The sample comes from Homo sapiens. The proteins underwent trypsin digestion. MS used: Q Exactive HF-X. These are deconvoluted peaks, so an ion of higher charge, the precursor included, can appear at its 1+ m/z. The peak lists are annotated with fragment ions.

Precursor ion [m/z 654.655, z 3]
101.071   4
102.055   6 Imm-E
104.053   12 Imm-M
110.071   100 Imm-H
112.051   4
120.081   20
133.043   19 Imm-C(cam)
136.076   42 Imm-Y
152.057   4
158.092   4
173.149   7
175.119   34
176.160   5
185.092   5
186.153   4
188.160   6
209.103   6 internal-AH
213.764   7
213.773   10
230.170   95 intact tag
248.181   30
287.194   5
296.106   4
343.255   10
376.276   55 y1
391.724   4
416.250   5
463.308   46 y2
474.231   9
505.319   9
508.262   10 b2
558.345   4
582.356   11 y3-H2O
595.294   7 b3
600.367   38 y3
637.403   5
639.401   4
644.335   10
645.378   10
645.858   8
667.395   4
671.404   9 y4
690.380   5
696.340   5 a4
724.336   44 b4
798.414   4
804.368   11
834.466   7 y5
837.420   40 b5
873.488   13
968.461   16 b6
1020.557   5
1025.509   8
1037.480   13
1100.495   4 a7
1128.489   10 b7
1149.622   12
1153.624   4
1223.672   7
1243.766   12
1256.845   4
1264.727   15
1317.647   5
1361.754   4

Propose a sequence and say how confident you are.
[TMT6plex]-YDSELMC[Carbamidomethyl]YAHSK[TMT6plex]
Conf.: secure

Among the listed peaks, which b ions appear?
b2, b3, b4, b5, b6 and b7.